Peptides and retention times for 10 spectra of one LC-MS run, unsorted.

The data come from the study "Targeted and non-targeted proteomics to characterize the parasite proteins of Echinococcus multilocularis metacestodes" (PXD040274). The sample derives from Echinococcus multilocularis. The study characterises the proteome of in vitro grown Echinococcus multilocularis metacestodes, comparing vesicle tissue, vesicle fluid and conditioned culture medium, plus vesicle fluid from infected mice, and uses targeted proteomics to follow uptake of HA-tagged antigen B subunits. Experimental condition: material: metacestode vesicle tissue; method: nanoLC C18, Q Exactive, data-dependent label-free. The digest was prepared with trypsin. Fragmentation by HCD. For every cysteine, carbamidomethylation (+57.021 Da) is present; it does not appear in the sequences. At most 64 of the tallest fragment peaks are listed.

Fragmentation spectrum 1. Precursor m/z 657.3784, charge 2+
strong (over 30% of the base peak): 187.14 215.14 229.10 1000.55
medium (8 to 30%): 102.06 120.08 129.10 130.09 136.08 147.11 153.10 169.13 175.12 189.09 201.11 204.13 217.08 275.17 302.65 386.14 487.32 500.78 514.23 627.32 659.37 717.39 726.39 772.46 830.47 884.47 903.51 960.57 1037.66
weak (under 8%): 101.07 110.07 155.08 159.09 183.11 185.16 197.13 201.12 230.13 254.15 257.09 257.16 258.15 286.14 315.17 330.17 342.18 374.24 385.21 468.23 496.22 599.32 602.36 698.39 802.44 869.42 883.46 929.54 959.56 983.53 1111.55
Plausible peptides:
  TLVPMLGDLVQK (prob. 99%)
Fragment annotation: b2 (215.14) | a2 (187.14) | y9 (1000.55) | internal PM (229.10) | y7 (772.46) | internal PM-CO (201.11) | y1-H2O (129.10) | y9(2+) (500.78) | y6 (659.37) | y1 (147.11) | internal PMLGD (514.23) | internal PMLGDL (627.32) | y4 (487.32) | y1-NH3 (130.09) | y2 (275.17) | immonium Q (101.07) | b2-H2O (197.13) | internal PML (342.18) | y2-NH3 (258.15) | internal LGD (286.14) | y9-NH3 (983.53) | y2-H2O (257.16) | y3 (374.24) | internal GDLV (385.21)
Retention time: 40.9 min

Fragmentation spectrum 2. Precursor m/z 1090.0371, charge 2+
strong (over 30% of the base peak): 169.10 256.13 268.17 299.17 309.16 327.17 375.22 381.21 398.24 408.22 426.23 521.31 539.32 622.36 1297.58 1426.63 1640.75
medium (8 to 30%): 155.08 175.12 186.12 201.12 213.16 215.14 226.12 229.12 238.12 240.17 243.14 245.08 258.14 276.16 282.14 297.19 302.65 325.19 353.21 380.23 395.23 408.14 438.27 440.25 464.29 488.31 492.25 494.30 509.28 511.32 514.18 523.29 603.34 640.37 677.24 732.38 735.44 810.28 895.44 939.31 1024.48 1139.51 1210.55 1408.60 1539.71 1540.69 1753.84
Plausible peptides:
  TGPAVLTIESADEYEDIVEK (prob. 99%)
Fragment annotation: b4 (327.17) | b5 (426.23) | b5-H2O (408.22) | a5 (398.24) | b3 (256.13) | b4-H2O (309.16) | internal PA (169.10) | a4 (299.17) | internal PAV (268.17) | b6-H2O (521.31) | y12 (1426.63) | y11 (1297.58) | y3 (375.22) | y14 (1640.75) | b7-H2O (622.36) | b6 (539.32) | internal GPA (226.12) | y4 (488.31) | y5 (603.34) | y2-H2O (258.14) | y2 (276.16) | y8 (1024.48) | a6 (511.32) | y15 (1753.84) | internal GPAV (325.19) | y6 (732.38) | internal DEY (408.14) | y13 (1539.71) | b3-H2O (238.12) | b8-H2O (735.44) | y9 (1139.51) | y10 (1210.55) | y7 (895.44) | internal GP (155.08) | internal LT (215.14) | internal DE (245.08) | y12-H2O (1408.60) | internal DI-CO (201.12) | b7 (640.37) | internal DI (229.12) | internal VL (213.16)
Retention time: 39.9 min

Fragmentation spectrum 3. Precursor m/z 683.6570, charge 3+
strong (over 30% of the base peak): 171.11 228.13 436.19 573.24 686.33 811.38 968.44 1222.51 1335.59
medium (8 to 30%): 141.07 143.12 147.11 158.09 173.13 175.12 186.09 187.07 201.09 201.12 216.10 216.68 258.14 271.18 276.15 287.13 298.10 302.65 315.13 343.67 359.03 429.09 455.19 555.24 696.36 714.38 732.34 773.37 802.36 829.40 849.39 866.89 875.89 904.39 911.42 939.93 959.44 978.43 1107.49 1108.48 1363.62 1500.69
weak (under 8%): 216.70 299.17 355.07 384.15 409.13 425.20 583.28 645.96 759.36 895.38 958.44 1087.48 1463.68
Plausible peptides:
  IGGAEGTKLDEEYIHCEK (prob. 99%)
Fragment annotation: y4 (573.24) | y17(2+) (968.44) | y3 (436.19) | b3 (228.13) | b2 (171.11) | y13(2+) (811.38) | y10 (1335.59) | y9 (1222.51) | y5 (686.33) | y6 (849.39) | internal HC (298.10) | y1 (147.11) | y16(2+) (939.93) | a2 (143.12) | y17-H2O(2+) (959.44) | internal GGA (186.09) | a4 (271.18) | y4(2+) (287.13) | y14(2+) (875.89) | y14-H2O(2+) (866.89) | y11(2+) (732.34) | y7 (978.43) | b8 (714.38) | internal GGAE (315.13) | y2-H2O (258.14) | internal AE (201.09) | y2 (276.15) | b8-H2O (696.36) | internal EG (187.07) | y4-H2O (555.24) | y15(2+) (911.42) | y5(2+) (343.67) | y11 (1463.68) | b4 (299.17) | y6(2+) (425.20) | y17(3+) (645.96)
Retention time: 23.9 min

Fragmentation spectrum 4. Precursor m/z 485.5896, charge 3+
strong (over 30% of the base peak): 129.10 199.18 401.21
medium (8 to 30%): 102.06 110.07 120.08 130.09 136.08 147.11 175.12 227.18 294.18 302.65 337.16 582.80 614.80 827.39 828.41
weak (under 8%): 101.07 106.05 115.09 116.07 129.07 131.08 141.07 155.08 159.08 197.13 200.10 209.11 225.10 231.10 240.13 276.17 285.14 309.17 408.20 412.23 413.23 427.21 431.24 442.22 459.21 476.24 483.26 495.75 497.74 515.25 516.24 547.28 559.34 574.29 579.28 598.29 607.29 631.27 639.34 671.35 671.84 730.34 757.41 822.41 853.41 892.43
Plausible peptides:
  LLAGAHAM[Oxidation]DKHFK (prob. 99%)
Fragment annotation: y1-H2O (129.10) | a2 (199.18) | immonium H (110.07) | y1 (147.11) | y2 (294.18) | immonium F (120.08) | y11(2+) (614.80) | y1-NH3 (130.09) | y11-CH4SO(2+) (582.80) | internal AGAH (337.16) | b2 (227.18) | y3 (431.24) | y8(2+) (515.25) | y7 (892.43) | y10(2+) (579.28) | y10-CH4SO(2+) (547.28) | internal AGA (200.10) | y12(2+) (671.35) | y12-CH4SO(2+) (639.34) | y2-H2O (276.17) | y4 (559.34)
Probably co-isolated: LKEEKPVDDPER (3+), giving y1 (175.12) | y3 (401.21) | y4 (516.24) | y5 (631.27) | y6 (730.34) | y7 (827.39)
Retention time: 15.2 min

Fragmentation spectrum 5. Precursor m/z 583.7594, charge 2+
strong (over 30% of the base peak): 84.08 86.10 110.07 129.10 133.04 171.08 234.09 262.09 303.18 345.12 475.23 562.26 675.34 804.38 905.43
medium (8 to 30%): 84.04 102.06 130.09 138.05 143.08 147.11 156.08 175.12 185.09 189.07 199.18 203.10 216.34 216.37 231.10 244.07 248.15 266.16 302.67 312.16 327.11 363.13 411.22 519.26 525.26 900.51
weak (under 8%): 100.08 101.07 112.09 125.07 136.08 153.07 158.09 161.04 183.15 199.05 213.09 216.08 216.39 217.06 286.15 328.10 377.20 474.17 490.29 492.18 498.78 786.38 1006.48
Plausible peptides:
  CTTELSGDAGR (prob. 99%)
Fragment annotation: y6 (562.26) | y9 (905.43) | y3 (303.18) | y7 (675.34) | a2 (234.09) | b2 (262.09) | immonium L/I (86.10) | b3-H2O (345.12) | y8 (804.38) | y5 (475.23) | a1 (133.04) | y1 (175.12) | b2-H2O (244.07) | internal TE (231.10) | internal TT-H2O (185.09) | immonium E-H2O (84.04) | b3 (363.13) | immonium E (102.06) | internal TT (203.10) | y10 (1006.48) | b4 (492.18) | y3-NH3 (286.15) | b4-H2O (474.17) | y8-H2O (786.38) | internal TE-H2O (213.09) | immonium R-NH3 (112.09) | y1-NH3 (158.09)
Retention time: 15.8 min

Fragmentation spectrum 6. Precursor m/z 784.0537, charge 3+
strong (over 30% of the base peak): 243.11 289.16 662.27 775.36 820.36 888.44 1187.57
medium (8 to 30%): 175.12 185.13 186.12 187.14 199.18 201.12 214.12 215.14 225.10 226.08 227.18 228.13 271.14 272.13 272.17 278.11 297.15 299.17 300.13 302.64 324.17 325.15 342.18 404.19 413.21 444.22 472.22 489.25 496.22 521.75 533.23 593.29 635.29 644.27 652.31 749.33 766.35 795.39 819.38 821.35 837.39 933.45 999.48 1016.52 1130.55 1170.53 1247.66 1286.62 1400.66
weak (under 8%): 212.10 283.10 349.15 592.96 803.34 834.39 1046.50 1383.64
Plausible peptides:
  QNVFYNAINVGNQLIEEDNR (prob. 99%)
Fragment annotation: y6 (775.36) | y2 (289.16) | y5 (662.27) | y7 (888.44) | y10 (1187.57) | b7-NH3 (820.36) | b2 (243.11) | b3-NH3 (325.15) | y4 (533.23) | y1 (175.12) | b7 (837.39) | b4-NH3 (472.22) | internal NV-CO (186.12) | internal LI-CO (199.18) | b3 (342.18) | y9 (1130.55) | internal IN (228.13) | y3 (404.19) | internal NV (214.12) | b2-NH3 (226.08) | b7-H2O (819.38) | b6 (766.35) | internal FYNA (496.22) | internal AI (185.13) | internal GNQ (300.13) | b3-H2O (324.17) | b2-H2O (225.10) | y2-NH3 (272.13) | y10-NH3 (1170.53) | internal NAIN (413.21) | b6-NH3 (749.33) | internal NAI (299.17) | b8-NH3 (933.45) | y11 (1286.62) | b4 (489.25) | internal LI (227.18) | internal YN (278.11) | b5-NH3 (635.29) | b5 (652.31) | y8-NH3 (999.48) | internal NVG (271.14) | y5-H2O (644.27) | internal YNA (349.15) | y12-NH3 (1383.64) | b9-H2O (1046.50)
Retention time: 43.8 min

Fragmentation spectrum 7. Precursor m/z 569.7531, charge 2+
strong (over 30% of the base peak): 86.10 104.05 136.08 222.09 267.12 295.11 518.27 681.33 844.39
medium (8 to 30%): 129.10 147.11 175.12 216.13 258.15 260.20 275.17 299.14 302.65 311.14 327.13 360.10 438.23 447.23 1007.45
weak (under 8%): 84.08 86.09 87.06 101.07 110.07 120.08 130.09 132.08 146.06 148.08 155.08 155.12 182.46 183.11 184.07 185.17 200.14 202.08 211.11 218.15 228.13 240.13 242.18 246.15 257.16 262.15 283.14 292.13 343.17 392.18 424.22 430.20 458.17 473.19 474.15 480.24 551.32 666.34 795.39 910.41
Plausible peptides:
  MYYYASNAR (prob. 99%)
Fragment annotation: a2 (267.12) | immonium Y (136.08) | y7 (844.39) | y6 (681.33) | y5 (518.27) | b2 (295.11) | immonium M (104.05) | internal YY-CO (299.14) | y4 (447.23) | y1 (175.12) | internal YY (327.13) | y8 (1007.45) | b3 (458.17) | immonium N (87.06) | internal SN (202.08) | y4-NH3 (430.20) | internal SN-H2O (184.07) | y2 (246.15)
Retention time: 20.7 min

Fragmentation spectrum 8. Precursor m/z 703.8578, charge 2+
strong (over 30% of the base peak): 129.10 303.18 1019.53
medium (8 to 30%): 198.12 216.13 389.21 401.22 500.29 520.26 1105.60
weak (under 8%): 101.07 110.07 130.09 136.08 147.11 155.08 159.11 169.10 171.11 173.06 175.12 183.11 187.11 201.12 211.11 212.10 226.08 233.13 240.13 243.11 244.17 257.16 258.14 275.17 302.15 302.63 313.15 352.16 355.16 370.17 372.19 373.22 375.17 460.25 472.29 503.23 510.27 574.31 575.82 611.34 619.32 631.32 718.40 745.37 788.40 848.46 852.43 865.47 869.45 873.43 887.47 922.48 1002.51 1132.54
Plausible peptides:
  GDSKPGFVVMNQK (prob. 99%)
Fragment annotation: y1-H2O (129.10) | y9 (1019.53) | internal PGFV (401.22) | y4 (520.26) | y3 (389.21) | internal PGFVV (500.29) | y5 (619.32) | internal PGF (302.15) | y1 (147.11) | b4-H2O (370.17) | y2-NH3 (258.14) | y9-NH3 (1002.51) | internal PGFVVM (631.32) | y8 (922.48) | y1-NH3 (130.09) | y3-NH3 (372.19) | y6 (718.40) | y9(2+) (510.27) | immonium Q (101.07) | b8 (788.40) | y4-NH3 (503.23) | y2-H2O (257.16) | y2 (275.17) | y7 (865.47) | b9-H2O (869.45) | b2 (173.06) | b9 (887.47) | b11 (1132.54)
Retention time: 21.6 min

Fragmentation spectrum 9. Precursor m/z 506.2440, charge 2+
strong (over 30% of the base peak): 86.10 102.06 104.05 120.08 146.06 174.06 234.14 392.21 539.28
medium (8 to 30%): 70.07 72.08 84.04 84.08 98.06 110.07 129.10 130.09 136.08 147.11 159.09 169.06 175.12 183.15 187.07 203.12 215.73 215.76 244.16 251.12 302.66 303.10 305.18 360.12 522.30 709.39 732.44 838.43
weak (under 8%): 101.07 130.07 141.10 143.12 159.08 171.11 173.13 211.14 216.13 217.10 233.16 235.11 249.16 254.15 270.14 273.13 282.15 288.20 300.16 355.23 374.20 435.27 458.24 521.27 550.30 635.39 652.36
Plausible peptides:
  [Acetyl]-MEGLFSASK (prob. 99%)
Fragment annotation: immonium L/I (86.10) | immonium F (120.08) | a1 (146.06) | immonium E (102.06) | immonium M (104.05) | y4 (392.21) | b1 (174.06) | y2 (234.14) | y5 (539.28) | y1-H2O (129.10) | immonium E-H2O (84.04) | b3 (360.12) | b2 (303.10) | y3 (305.18) | y7 (709.39) | y1 (147.11) | immonium K-NH3 (84.08) | internal EG (187.07) | y8 (838.43) | y1-NH3 (130.09) | internal EG-H2O (169.06) | y2-H2O (216.13) | internal FS (235.11) | internal SA (159.08) | internal GL-CO (143.12) | y6 (652.36) | y5-H2O (521.27) | internal FS-H2O (217.10) | internal GL (171.11) | internal EGL-H2O (282.15) | y5(2+) (270.14) | y4-H2O (374.20) | internal EGL (300.16)
Retention time: 37.8 min

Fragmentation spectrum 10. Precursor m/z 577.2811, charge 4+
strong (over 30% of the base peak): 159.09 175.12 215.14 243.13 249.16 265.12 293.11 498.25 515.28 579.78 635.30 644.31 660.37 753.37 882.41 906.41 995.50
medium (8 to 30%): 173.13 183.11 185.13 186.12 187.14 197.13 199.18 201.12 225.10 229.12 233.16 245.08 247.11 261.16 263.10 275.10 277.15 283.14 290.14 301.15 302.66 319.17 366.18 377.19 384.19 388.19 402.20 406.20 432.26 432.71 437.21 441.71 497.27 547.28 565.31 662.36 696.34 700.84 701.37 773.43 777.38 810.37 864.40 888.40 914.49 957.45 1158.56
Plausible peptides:
  DGKTLFDEIEYIEGMKFDR (prob. 99%)
Fragment annotation: y7 (882.41) | y6 (753.37) | y1 (175.12) | internal EY-CO (265.12) | y10(2+) (644.31) | internal YI-CO (249.16) | y9(2+) (579.78) | internal TL (215.14) | y8 (995.50) | internal EI (243.13) | y8(2+) (498.25) | internal EY (293.11) | y10-H2O(2+) (635.30) | b5 (515.28) | b8 (906.41) | y3 (437.21) | internal DE (245.08) | y4 (565.31) | b7 (777.38) | y7(2+) (441.71) | b5-H2O (497.27) | internal TL-H2O (197.13) | y7-H2O(2+) (432.71) | b3-H2O (283.14) | y9 (1158.56) | internal FD (263.10) | b4 (402.20) | y6(2+) (377.19) | internal IEY (406.20) | y5 (696.34) | b8-H2O (888.40) | internal YI (277.15) | internal LF-CO (233.16) | internal GK (186.12) | y11(2+) (700.84) | internal TL-CO (187.14) | internal IEY-H2O (388.19) | internal LF (261.16) | y7-H2O (864.40) | b3 (301.15) | y2 (290.14) | b4-H2O (384.19) | internal EY-H2O (275.10)
Retention time: 46.0 min